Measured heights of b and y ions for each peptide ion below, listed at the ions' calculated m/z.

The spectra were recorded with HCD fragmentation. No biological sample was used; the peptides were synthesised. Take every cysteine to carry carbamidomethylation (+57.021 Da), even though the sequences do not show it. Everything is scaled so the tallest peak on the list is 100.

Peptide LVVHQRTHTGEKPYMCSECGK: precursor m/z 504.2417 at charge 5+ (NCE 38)
• (147.1128 40) "y1"
• (204.1343 46) "y2"
• (213.1598 33) "b2"
• (364.1649 100) "y3"
• (493.2075 32) "y4"
• (495.2758 7) "b13^3"
• (566.2170 11) "y9^2"
• (580.2396 70) "y5"
• (593.3104 6) "b15^3"
• (690.3047 17) "y17^3"
• (693.8837 8) "b12^2"
• (735.9911 6) "y18^3"
• (740.2702 71) "y6"
• (871.3107 36) "y7"
• (1034.3740 14) "y8"
• (1131.4268 35) "y9"

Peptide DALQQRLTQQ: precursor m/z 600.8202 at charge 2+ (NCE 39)
• (147.0764 85) "y1"
• (187.0713 87) "b2"
• (275.1350 13) "y2"
• (300.1554 30) "b3"
• (356.6905 3) "b6^2"
• (376.1827 7) "y3"
• (413.2325 11) "b7^2"
• (428.2140 8) "b4"
• (489.2667 2) "y4"
• (556.2725 3) "b5"
• (645.3679 45) "y5"
• (712.3737 53) "b6"
• (773.4265 100) "y6"
• (825.4577 12) "b7"
• (901.4850 98) "y7"
• (926.5054 19) "b8"
• (1014.5691 22) "y8"
• (1054.5640 12) "b9"

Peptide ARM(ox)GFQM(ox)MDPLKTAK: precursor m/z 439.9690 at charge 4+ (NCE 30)
• (147.1128 56) "y1"
• (188.0941 6) "b3^2"
• (216.6048 8) "b4^2"
• (218.1499 16) "y2"
• (228.1455 10) "b2"
• (290.1390 9) "b5^2"
• (319.1976 31) "y3"
• (329.2183 100) "y6^2"
• (354.1683 10) "b6^2"
• (375.1809 9) "b3"
• (386.7318 15) "y7^2"
• (427.6860 7) "b7^2"
• (432.2024 73) "b4"
• (447.2926 32) "y4"
• (452.2520 16) "y8^2"
• (525.7698 36) "y9^2"
• (579.2708 37) "b5"
• (657.4294 78) "y6"
• (707.3293 11) "b6"
• (772.4564 23) "y7"
• (903.4968 9) "y8"

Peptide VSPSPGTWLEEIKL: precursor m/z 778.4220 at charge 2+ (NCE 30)
• (132.1019 2) "y1"
• (187.1077 16) "b2"
• (260.1969 36) "y2"
• (284.1605 2) "b3"
• (371.1925 5) "b4"
• (373.2809 11) "y3"
• (502.3235 7) "y4"
• (516.2922 1) "y8^2"
• (593.3293 100) "y10^2"
• (631.3661 13) "y5"
• (636.8453 14) "y11^2"
• (685.3718 43) "y12^2"
• (728.8878 9) "y13^2"
• (744.4502 11) "y6"
• (812.3937 1) "b8"
• (925.4778 1) "b9"
• (930.5295 12) "y7"
• (1031.5771 6) "y8"
• (1088.5986 11) "y9"
• (1183.5630 1) "b11"
• (1185.6514 72) "y10"
• (1272.6835 14) "y11"
• (1369.7362 14) "y12"
• (1456.7682 1) "y13"

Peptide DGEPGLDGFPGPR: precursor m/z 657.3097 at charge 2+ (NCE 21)
• (173.0557 2) "b2"
• (175.1190 1) "y1"
• (272.1717 1) "y2"
• (302.0983 7) "b3"
• (329.1932 1) "y3"
• (399.1510 1) "b4"
• (426.2459 6) "y4"
• (456.1725 1) "b5"
• (506.7642 100) "y10^2"
• (569.2566 3) "b6"
• (571.2855 2) "y11^2"
• (573.3143 1) "y5"
• (599.7962 1) "y12^2"
• (630.3358 3) "y6"
• (684.2835 1) "b7"
• (741.3050 1) "b8"
• (745.3628 5) "y7"
• (858.4468 1) "y8"
• (888.3734 3) "b9"
• (915.4683 2) "y9"
• (985.4261 1) "b10"
• (1012.5211 11) "y10"